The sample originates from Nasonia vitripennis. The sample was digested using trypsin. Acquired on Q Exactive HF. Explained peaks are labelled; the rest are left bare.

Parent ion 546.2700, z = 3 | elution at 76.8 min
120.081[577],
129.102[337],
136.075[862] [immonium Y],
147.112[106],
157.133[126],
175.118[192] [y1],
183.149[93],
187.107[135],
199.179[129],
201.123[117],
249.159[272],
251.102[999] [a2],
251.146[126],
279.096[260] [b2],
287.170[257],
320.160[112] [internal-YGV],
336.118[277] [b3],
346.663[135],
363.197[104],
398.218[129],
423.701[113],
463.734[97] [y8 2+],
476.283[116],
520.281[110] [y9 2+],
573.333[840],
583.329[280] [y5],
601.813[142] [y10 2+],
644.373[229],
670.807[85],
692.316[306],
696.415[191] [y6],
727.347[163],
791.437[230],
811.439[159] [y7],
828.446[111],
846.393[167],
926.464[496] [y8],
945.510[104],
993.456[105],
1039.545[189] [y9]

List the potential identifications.
DYGVYLDDLGHTLR
Probability correct: 99%

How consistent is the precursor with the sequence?
By calculation the m/z is 546.2704, which means an error of -0.7 ppm.

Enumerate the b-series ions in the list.
b2 and b3.